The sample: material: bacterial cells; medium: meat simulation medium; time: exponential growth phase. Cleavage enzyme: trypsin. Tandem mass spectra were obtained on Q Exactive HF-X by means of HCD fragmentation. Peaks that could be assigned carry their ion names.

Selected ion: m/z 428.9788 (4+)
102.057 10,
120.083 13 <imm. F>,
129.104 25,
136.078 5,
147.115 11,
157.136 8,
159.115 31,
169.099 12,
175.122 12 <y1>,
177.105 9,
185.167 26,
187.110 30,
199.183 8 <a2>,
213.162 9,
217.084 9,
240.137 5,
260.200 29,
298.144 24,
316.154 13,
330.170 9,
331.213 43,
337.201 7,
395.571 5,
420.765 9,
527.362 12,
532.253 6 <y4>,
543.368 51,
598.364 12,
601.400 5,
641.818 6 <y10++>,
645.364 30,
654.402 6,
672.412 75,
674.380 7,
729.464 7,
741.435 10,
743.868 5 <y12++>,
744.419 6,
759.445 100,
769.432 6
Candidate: LLGFNEKHEINNER, 0.90
Mods: none
Error: +12.8 ppm
Matched intensity: 7%
Backbone bonds with an ion: 4 of 13
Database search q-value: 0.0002
Source protein: Global transcriptional regulator CodY (codY, A0AAW9K762)
Species: Carnobacterium maltaromaticum
Neutral mass: 1711.886 Da